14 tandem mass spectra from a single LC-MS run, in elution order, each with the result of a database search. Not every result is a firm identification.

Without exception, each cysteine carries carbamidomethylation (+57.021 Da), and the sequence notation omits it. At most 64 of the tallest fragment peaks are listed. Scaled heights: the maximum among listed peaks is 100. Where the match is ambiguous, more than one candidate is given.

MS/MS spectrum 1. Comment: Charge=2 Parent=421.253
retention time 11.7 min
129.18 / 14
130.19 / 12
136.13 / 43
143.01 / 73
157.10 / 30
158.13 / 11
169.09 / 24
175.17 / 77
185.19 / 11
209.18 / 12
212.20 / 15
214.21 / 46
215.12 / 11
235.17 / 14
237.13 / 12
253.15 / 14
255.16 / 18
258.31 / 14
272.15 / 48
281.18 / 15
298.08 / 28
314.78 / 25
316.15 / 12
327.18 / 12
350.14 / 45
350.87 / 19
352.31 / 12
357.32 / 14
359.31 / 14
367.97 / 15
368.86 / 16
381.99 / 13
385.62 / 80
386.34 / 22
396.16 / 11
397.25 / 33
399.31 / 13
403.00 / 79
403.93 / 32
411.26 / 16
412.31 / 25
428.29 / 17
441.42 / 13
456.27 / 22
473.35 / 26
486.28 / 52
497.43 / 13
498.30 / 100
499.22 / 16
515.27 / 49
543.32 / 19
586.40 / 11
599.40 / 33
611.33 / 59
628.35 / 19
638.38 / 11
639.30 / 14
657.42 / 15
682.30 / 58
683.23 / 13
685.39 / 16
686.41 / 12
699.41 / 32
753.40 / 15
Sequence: AAAISRPR - 0.99
Modified residues: none | Explained intensity: 33% | From protein: Drebrin-like protein (DBNL, Q9UJU6)
Annotated peaks:
175.17	y1
272.15	y2
428.29	y3
515.27	y4
258.31	y4++
628.35	y5
314.78	y5++
699.41	y6
350.14	y6++
143.01	b2
214.21	b3
327.18	b4
157.10	y1-H2O
255.16	y2-NH3
411.26	y3-NH3
753.40	y7-NH3
412.31	precursor-H2O++

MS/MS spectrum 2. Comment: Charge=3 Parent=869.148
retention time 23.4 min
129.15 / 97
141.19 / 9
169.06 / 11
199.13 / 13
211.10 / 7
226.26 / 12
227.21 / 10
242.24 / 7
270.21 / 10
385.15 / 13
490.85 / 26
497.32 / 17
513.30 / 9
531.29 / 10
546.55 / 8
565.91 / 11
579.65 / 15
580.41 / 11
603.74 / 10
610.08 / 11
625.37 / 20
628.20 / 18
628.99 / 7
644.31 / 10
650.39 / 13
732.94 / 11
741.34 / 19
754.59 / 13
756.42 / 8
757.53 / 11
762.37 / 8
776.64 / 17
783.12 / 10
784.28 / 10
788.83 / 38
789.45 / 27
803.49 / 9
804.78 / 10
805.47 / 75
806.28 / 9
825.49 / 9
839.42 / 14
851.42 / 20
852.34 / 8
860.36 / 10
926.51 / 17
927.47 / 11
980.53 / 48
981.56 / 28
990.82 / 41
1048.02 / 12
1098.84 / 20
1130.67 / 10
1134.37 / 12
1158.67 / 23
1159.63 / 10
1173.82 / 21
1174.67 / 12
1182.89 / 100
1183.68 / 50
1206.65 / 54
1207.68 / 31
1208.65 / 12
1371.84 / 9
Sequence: LKPATDKDGKPLLPEPEEKPKPR with a sodium ion in place of a proton (+21.982 Da) (unlocalised) - 0.90
From protein: Calpastatin (CAST, P20810)
Annotated peaks:
497.32	y4
625.37	y5
980.53	y8
490.85	y8++
1206.65	y10
1048.02	y18++
1098.84	y19++
732.94	y19+++
1134.37	y20++
1182.89	y21++
788.83	y21+++
242.24	b2
644.31	b12++
1158.67	b21-H2O++
754.59	y6 or b7
756.42	y13-H2O++ or y20+++
926.51	y16++ or b17++
990.82	y17++ or b18++
981.56	y8 isotope
1207.68	y10 isotope

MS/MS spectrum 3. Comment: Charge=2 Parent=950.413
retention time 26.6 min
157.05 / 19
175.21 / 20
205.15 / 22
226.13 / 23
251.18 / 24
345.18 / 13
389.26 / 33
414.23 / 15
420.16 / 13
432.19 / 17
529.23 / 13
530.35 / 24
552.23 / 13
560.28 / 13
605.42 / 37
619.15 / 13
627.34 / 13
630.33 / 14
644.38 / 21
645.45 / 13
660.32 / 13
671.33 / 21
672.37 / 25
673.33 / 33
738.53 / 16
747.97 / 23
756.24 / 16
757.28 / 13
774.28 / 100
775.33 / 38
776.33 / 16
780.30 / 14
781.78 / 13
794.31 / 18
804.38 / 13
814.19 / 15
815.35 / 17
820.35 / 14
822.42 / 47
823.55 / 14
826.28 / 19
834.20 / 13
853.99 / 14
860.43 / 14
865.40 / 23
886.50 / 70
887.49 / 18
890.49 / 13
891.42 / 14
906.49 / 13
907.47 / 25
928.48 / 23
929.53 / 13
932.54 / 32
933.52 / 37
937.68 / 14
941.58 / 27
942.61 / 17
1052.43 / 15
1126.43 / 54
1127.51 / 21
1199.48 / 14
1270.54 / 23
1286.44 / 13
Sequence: TMRPQSFYDGSHSCAR - 0.99
Modified residues: only the fixed ones | Explained intensity: 34% | From protein: S-methyl-5'-thioadenosine phosphorylase (MTAP, Q13126)
Annotated peaks:
175.21	y1
630.33	y5
774.28	y7
1052.43	y9
1199.48	y10
1286.44	y11
389.26	b3
1126.43	b9
1270.54	b11
157.05	y1-H2O
205.15	a2
673.33	a6
820.35	a7
756.24	y7-H2O or y13++
941.58	precursor-H2O++
775.33	y7 isotope
1127.51	b9 isotope

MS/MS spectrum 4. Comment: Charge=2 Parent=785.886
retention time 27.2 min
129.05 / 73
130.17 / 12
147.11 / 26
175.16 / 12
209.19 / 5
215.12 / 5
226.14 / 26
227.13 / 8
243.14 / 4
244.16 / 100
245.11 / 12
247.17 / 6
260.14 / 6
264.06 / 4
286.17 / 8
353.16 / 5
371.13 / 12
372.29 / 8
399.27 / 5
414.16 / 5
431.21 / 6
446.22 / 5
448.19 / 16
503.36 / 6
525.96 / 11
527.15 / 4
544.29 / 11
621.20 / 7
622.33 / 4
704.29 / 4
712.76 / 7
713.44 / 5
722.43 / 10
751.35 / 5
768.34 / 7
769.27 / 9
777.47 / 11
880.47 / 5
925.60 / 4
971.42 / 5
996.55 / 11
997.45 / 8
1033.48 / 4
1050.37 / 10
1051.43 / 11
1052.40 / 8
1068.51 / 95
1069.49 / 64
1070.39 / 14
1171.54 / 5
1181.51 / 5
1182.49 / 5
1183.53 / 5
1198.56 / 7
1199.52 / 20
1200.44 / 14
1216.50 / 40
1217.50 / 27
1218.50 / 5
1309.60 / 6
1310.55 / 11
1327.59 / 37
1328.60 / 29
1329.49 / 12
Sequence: QYRPSFSSDMKPK - 0.99
Modified residues: none | Explained intensity: 64% | From protein: Liver carboxylesterase 1 (CES1, P23141)
Annotated peaks:
147.11	y1
244.16	y2
372.29	y3
503.36	y4
353.16	y6++
448.19	b3
1068.51	b9
1199.52	b10
1327.59	b11
129.05	y1-H2O
226.14	y2-H2O
431.21	b3-NH3
1050.37	b9-H2O
1051.43	b9-NH3
1181.51	b10-H2O
1182.49	b10-NH3
1309.60	b11-H2O
1310.55	b11-NH3
264.06	a2
751.35	a6
1171.54	a10
1052.40	b9-NH3 isotope
1069.49	b9 isotope
1200.44	b10 isotope
1328.60	b11 isotope

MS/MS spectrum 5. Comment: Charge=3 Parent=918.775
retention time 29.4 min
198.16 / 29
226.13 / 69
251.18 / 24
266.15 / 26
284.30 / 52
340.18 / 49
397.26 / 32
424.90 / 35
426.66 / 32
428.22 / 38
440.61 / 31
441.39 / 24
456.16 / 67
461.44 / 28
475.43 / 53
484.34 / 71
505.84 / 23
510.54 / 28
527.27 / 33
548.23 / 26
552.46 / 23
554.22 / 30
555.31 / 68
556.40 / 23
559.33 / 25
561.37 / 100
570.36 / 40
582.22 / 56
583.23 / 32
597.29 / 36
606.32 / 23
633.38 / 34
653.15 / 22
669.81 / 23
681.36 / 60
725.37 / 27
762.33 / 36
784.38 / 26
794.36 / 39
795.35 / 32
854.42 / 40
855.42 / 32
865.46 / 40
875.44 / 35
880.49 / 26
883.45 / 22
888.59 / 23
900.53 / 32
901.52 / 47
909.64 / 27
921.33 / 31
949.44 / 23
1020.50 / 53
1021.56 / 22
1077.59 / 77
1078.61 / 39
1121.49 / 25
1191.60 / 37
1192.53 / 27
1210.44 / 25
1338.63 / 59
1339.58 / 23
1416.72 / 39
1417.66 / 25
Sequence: GNFHVSTHSATAQPQNPDMTHVIHK - 0.99
Modified residues: none | Explained intensity: 40% | From protein: Endoplasmic reticulum-Golgi intermediate compartment protein 1 (ERGIC1, Q969X5)
Annotated peaks:
284.30	y2
397.26	y3
633.38	y5
865.46	y7
1077.59	y9
1191.60	y10
1416.72	y12
456.16	b4
555.31	b5
880.49	b8
484.34	b9++
570.36	b11++
1338.63	b13
669.81	b13++
266.15	y2-H2O
725.37	b7-H2O
949.44	b9-H2O
1020.50	b10-H2O
556.40	b5 isotope
1021.56	b10-H2O isotope
1078.61	y9 isotope
1192.53	y10 isotope
1339.58	b13 isotope
1417.66	y12 isotope

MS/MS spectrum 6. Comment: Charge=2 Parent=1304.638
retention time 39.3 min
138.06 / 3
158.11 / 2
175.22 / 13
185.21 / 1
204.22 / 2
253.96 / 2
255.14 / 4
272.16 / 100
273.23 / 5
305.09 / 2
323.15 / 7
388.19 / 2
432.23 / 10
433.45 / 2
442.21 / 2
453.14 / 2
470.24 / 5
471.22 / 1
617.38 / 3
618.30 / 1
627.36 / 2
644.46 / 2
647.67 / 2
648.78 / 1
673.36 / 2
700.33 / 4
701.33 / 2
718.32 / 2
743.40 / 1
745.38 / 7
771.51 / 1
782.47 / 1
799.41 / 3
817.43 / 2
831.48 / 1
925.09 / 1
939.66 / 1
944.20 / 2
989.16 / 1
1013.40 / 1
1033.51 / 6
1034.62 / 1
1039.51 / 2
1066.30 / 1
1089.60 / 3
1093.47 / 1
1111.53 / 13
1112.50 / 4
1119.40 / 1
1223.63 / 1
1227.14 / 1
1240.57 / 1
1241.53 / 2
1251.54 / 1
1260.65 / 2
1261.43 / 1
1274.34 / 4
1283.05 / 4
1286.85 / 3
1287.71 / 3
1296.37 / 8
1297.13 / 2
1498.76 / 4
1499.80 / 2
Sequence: no confident match

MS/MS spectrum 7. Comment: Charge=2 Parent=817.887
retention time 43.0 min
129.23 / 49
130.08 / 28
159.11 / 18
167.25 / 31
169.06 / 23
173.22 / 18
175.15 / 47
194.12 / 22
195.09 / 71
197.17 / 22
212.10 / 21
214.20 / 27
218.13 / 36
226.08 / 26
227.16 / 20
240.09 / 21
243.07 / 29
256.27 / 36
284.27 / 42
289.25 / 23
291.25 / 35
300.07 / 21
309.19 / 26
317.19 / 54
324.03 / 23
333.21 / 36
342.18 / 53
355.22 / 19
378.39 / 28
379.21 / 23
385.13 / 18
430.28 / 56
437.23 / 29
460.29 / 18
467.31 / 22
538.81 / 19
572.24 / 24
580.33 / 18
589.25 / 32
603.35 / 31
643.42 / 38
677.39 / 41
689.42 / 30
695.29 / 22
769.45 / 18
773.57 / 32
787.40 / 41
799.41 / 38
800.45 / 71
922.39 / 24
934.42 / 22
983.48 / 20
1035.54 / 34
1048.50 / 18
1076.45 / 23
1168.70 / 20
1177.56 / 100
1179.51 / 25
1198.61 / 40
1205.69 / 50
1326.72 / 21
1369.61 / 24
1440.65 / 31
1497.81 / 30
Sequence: no peptide assigned

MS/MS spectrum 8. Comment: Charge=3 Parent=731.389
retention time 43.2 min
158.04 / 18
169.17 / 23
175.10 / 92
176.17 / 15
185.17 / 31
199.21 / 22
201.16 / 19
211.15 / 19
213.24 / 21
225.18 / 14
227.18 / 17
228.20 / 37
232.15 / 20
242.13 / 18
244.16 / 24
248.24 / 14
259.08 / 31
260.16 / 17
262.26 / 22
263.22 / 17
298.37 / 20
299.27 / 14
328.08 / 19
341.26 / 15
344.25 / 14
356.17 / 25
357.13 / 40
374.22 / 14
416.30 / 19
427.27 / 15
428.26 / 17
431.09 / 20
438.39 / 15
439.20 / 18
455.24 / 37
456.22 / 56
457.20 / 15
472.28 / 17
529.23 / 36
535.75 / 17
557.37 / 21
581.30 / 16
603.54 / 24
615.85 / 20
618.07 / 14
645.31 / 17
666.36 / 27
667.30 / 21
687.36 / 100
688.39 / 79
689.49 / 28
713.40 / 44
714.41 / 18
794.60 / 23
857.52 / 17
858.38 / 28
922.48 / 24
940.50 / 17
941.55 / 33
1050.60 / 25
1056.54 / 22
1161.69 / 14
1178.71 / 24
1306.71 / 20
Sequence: VQDTEISLQQQQQHLQLR - 0.90
Modified residues: none | Explained intensity: 24%
Annotated peaks:
175.10	y1
416.30	y3
529.23	y4
666.36	y5
794.60	y6
922.48	y7
1050.60	y8
1178.71	y9
1306.71	y10
228.20	b2
158.04	y1-NH3
211.15	b2-NH3
427.27	b4-NH3

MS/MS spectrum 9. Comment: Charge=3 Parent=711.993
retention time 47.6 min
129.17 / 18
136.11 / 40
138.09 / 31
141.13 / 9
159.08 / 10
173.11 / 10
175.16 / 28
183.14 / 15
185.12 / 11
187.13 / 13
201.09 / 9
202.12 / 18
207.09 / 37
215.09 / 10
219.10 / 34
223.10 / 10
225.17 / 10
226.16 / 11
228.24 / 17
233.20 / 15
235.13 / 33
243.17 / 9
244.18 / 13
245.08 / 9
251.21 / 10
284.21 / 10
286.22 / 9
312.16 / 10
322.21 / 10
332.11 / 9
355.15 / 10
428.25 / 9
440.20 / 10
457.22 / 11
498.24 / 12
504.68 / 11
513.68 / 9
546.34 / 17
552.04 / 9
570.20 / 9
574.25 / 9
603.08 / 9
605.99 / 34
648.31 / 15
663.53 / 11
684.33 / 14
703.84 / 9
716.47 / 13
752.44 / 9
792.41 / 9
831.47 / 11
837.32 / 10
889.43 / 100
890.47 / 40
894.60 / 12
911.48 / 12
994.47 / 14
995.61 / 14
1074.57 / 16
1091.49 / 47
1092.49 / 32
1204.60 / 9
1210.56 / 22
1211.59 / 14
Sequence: AYLNMSEDPSHPSMALNTR - 0.99
Modified residues: none | Explained intensity: 37% | From protein: Chromodomain-helicase-DNA-binding protein 4 (CHD4, Q14839)
Annotated peaks:
175.16	y1
574.25	y5
792.41	y7
889.43	y8
513.68	y9++
1210.56	y11
605.99	y11++
663.53	y12++
837.32	y15++
235.13	b2
207.09	a2
136.11	immonium Y
890.47	y8 isotope
1211.59	y11 isotope

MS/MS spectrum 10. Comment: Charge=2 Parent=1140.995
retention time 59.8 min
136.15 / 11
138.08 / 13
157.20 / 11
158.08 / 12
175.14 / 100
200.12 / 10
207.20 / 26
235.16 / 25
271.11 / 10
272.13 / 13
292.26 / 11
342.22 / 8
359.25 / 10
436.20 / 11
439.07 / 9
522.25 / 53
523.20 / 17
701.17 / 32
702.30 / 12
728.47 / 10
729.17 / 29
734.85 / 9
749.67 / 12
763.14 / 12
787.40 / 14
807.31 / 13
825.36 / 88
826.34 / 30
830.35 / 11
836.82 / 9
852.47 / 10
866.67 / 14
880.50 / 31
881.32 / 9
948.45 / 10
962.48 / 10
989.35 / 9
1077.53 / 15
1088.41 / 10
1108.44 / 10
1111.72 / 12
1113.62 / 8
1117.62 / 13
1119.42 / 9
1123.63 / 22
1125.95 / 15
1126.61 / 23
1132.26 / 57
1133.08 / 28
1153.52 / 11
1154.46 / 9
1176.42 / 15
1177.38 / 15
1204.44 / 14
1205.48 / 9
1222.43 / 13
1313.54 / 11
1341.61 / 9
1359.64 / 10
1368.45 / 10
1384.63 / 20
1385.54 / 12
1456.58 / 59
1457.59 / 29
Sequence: SFGSAQEFAWAHDSSEYAIR with a sodium ion in place of a proton (+21.982 Da); the site is not settled - 0.90
From protein: Coatomer subunit beta' (COPB2, P35606)
Annotated peaks:
175.14	y1
359.25	y3
522.25	y4
825.36	y7
1077.53	y9
852.47	y14++
235.16	b2
292.26	b3
729.17	b7
1204.44	b11
1341.61	b12
1456.58	b13
880.50	b16++
157.20	y1-H2O
158.08	y1-NH3
271.11	y2-NH3
342.22	y3-NH3
207.20	a2
701.17	a7
1132.26	precursor-H2O++
136.15	immonium Y
523.20	y4 isotope
826.34	y7 isotope
1205.48	b11 isotope
1457.59	b13 isotope

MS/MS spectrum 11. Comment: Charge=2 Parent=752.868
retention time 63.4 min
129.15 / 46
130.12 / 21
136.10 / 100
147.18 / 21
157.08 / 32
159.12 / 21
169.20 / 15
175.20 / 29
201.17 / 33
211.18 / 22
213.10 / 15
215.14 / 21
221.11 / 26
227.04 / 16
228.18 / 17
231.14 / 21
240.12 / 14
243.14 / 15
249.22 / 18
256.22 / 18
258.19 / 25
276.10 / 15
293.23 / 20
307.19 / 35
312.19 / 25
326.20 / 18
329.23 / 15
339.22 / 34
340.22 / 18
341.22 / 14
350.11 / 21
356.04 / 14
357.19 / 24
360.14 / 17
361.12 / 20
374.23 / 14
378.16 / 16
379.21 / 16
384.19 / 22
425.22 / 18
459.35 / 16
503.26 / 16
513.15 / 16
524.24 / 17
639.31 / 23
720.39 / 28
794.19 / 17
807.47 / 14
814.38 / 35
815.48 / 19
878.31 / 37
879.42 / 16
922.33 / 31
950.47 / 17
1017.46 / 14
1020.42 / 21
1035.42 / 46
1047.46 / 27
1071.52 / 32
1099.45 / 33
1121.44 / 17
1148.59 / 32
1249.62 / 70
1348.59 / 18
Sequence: GVVTLLSDYEVCK with a sodium ion in place of a proton (+21.982 Da) (unlocalised) - 0.90
From protein: mRNA turnover protein 4 homolog (MRTO4, Q9UKD2)
Annotated peaks:
147.18	y1
307.19	y2
720.39	y5
922.33	y7
1035.42	y8
1148.59	y9
1249.62	y10
1348.59	y11
157.08	b2
256.22	b3
357.19	b4
1099.45	b10
1017.46	y8-H2O
339.22	b4-H2O
129.15	a2
228.18	a3
329.23	a4
136.10	immonium Y

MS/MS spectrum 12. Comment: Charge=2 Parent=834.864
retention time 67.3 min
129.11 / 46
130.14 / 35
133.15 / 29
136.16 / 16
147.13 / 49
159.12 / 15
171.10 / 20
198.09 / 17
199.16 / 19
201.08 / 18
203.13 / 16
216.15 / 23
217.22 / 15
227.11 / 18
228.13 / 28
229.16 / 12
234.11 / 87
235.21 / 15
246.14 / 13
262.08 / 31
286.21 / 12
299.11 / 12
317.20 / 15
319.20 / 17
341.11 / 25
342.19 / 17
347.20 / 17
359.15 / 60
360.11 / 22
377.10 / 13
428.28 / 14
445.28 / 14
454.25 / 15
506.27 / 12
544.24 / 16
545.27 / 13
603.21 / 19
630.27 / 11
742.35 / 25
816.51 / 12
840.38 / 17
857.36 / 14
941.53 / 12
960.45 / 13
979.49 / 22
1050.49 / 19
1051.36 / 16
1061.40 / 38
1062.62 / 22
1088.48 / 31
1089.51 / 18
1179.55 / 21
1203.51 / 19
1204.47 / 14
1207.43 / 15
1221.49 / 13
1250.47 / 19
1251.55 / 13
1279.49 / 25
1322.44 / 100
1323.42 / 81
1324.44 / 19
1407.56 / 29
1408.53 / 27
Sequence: TCGFDFTGAVEDISK + a sodium ion in place of a proton (+21.982 Da) (site open) - 0.90
From protein: Aspartate aminotransferase, mitochondrial (GOT2, P00505)
Annotated peaks:
147.13	y1
234.11	y2
347.20	y3
840.38	y8
941.53	y9
1088.48	y10
1203.51	y11
1407.56	y13
262.08	b2
319.20	b3
1207.43	b11
1322.44	b12
129.11	y1-H2O
216.15	y2-H2O
445.28	y4-NH3
1089.51	y10 isotope
1204.47	y11 isotope
1323.42	b12 isotope
1408.53	y13 isotope

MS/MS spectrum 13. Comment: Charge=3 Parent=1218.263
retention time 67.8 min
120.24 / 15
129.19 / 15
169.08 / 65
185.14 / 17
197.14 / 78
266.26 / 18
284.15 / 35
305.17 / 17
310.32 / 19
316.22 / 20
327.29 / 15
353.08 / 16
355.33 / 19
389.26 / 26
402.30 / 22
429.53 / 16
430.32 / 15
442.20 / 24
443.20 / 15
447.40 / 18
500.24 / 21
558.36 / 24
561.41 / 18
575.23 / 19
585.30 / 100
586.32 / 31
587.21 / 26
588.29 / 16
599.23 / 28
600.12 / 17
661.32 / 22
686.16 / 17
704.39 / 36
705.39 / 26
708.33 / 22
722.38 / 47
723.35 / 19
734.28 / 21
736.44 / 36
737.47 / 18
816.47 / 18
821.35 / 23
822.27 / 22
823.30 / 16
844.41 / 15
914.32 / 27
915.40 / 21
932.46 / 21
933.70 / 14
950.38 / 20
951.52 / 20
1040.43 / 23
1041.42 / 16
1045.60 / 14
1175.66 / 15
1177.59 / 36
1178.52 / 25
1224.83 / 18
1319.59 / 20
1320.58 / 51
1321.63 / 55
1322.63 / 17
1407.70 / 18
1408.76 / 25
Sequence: GAGFNQNN[+0.9840]GAGSENFGLGVVPVSASPSSVEVHPVLEK - 0.75; alternatively GAGFNQN[+0.9840]NGAGSENFGLGVVPVSASPSSVEVHPVLEK - 0.15
From protein: YTH domain-containing family protein 3 (YTHDF3, Q7Z739)
Annotated peaks under the best match:
389.26	y3
585.30	y5
722.38	y6
821.35	y7
950.38	y8
1320.58	y12
1407.70	y13
1224.83	y24++
1175.66	y35+++
575.23	b6
1319.59	b14
914.32	b10-H2O
129.19	b2 or y1-H2O
661.32	a7 or y12++
704.39	y13++ or y6-H2O
932.46	b10 or y8-H2O
120.24	immonium F
586.32	y5 isotope
723.35	y6 isotope

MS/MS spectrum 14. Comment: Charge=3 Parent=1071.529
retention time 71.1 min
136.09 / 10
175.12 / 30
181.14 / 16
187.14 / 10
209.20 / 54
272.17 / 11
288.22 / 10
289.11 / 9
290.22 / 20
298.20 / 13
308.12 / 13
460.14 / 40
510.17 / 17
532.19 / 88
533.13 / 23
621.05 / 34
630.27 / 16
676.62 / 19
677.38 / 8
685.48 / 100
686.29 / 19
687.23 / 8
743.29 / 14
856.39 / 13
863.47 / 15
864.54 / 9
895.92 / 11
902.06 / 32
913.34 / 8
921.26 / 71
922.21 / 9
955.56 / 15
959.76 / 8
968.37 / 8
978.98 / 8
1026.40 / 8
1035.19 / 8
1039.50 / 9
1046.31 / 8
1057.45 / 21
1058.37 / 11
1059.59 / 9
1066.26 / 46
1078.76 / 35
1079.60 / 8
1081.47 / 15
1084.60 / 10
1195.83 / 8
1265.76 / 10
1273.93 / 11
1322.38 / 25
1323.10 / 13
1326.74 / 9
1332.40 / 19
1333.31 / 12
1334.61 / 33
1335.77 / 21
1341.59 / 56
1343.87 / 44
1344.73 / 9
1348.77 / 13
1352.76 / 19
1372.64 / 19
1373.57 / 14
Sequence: HAVSDPSILDSLDLNEDEREVLINNINR and a sodium ion in place of a proton (+21.982 Da), position not fixed by the fragments - 0.90
From protein: Eukaryotic translation initiation factor 2 subunit 1 (EIF2S1, P05198)
Annotated peaks:
175.12	y1
630.27	y5
955.56	y8
1084.60	y9
621.05	y10++
685.48	y11++
921.26	y15++
978.98	y16++
1035.19	y17++
1078.76	y18++
1341.59	y23++
209.20	b2
308.12	b3
532.19	b5
1057.45	b10
1372.64	b13
272.17	y2-NH3
1352.76	y11-NH3
290.22	b3-H2O
1039.50	b10-H2O
181.14	a2
743.29	b14++ or y6
533.13	b5 isotope
1058.37	b10 isotope
1373.57	b13 isotope

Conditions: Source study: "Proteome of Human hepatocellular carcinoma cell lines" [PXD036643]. The origin of the sample is Homo sapiens. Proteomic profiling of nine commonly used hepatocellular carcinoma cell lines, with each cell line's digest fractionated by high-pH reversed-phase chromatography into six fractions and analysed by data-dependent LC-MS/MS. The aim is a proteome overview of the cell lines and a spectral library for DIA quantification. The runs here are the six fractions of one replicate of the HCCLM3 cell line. Experimental condition: run type: fraction series; strain: HCCLM3; material: cultured cells; health: hepatocellular carcinoma; medium: DMEM with 10% fetal bovine serum; extract: whole-cell lysate tryptic peptides, high-pH reversed-phase fractionated; fraction: 4. Proteins were cut into peptides with trypsin. Mass spectrometer Q Exactive HF, fragmentation HCD. The fragment scans are low resolution (about ±0.5 m/z).